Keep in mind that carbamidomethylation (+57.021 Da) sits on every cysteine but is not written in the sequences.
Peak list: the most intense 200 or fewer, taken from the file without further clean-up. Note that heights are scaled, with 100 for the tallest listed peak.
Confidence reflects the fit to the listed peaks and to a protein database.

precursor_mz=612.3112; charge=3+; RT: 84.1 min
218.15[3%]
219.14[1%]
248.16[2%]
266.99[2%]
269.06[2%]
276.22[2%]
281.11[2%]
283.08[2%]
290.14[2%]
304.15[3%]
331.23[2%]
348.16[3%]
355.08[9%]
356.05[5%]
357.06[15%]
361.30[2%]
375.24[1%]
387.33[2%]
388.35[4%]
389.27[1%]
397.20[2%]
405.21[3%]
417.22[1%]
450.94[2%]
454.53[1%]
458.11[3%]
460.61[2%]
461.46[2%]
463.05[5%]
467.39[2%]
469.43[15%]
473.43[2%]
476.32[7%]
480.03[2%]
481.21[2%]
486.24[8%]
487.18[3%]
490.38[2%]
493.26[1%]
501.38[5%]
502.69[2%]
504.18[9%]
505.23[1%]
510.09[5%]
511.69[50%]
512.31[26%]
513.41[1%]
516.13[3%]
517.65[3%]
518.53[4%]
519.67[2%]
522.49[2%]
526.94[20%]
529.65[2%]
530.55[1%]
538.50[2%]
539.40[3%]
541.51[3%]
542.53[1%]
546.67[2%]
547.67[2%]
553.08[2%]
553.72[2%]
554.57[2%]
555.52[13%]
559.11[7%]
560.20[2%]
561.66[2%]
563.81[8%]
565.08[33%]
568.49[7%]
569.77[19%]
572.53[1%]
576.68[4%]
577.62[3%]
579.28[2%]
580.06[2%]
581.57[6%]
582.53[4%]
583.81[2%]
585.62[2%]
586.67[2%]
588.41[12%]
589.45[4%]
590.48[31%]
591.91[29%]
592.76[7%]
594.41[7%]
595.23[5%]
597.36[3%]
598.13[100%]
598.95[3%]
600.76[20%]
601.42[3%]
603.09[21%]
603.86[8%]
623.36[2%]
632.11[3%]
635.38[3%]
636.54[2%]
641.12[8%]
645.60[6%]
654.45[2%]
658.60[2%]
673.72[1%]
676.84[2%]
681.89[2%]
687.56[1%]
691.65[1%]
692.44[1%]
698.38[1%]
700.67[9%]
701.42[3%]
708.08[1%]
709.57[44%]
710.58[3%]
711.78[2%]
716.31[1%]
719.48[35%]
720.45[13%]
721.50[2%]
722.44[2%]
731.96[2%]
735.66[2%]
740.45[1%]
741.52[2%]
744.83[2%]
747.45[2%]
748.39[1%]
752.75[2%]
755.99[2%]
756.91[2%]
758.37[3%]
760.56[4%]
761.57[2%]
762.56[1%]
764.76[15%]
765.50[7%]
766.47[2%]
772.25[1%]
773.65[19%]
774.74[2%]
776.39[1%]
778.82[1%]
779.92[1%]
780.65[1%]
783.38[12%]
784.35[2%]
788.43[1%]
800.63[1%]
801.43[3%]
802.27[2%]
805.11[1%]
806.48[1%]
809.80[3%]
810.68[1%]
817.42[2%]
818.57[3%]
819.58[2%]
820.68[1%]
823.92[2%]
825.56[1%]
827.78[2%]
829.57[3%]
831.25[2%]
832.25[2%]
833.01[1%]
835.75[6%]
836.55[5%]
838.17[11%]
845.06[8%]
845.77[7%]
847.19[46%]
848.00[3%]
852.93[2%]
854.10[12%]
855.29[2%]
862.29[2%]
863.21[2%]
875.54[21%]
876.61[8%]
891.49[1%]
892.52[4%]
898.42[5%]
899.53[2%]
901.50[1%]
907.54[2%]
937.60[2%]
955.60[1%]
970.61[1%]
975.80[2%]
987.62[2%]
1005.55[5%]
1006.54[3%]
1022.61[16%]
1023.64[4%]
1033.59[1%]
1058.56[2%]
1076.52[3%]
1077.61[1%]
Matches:
  [+43.0058]-VFQHVEDRVREYSK, good
Elemental formula: C80H123N25O25 | Calculated monoisotopic mass: 1833.9122 Da | Bond coverage: 8 of 13 | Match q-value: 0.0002 | Protein match: NADH dehydrogenase-like protein YjlD (yjlD, P80861) | Protein positions: 135-148 | Observed mass: 1833.912 Da | Order not fixed by the main ion series: R8-S13
Ions assigned: 290.14 [b2], 469.43 [y7(2+)], 526.94 [y8(2+)], 563.81 [b13(3+)], 565.08 [y13(3+)], 641.12 [y10(2+)], 654.45 [b5], 709.57 [y11(2+)], 773.65 [y12(2+)], 783.38 [b6], 784.35 [b6 iso1], 838.17 [y13-18(2+)], 847.19 [y13(2+)], 898.42 [b7], 899.53 [b7 iso1], 937.60 [y7]

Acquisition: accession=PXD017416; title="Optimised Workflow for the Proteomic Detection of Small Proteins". Organism: Bacillus subtilis subsp. subtilis str. 168. Sample conditions: strain: 168 trp+; material: cells; extract: Lys-C digest; method: LTQ Orbitrap Elite, CID. For these spectra the fragmentation method was CID. Expect fragment mass errors of up to 0.5 m/z.